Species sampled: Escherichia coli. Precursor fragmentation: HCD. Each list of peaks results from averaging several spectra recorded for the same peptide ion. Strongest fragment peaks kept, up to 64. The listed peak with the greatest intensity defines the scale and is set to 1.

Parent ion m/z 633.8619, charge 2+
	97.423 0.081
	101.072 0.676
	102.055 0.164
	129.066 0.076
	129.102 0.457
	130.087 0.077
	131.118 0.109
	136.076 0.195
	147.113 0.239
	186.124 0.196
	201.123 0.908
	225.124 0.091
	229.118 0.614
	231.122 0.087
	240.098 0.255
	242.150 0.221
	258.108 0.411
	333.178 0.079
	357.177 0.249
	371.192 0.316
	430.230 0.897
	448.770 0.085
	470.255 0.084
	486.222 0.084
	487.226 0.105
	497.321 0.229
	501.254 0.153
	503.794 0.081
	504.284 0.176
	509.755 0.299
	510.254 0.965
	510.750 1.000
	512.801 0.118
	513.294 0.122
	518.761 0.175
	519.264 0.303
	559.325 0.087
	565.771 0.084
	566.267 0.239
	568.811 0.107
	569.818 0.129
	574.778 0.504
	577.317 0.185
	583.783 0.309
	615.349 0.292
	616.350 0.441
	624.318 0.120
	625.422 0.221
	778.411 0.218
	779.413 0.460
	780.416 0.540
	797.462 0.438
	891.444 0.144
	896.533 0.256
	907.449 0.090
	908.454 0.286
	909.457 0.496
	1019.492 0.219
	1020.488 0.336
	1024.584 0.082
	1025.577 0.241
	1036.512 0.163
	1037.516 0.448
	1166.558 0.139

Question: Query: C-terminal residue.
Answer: K (lysine).

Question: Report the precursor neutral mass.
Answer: In daltons, 1265.709, from (m/z − 1.00728) × 2.

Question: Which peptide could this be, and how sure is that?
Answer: LQQ(+0.98)VGDKPRPK (98%)

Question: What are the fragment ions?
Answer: 101.072 is Imm-Q, 129.102 is y1-H2O, 130.087 is y1-NH3, 147.113 is y1, 225.124 is b2-NH3, 242.150 is b2, 357.177 is QQ(+0.98)V internal, 371.192 is b3, 448.770 is y8^2, 470.255 is b4, 497.321 is y4, 504.284 is y9-H2O^2, 510.254 is b5-NH3, 513.294 is y9^2, 568.811 is y10-NH3^2, 577.317 is y10^2, 625.422 is y5, 797.462 is y7, 896.533 is y8, 1025.577 is y9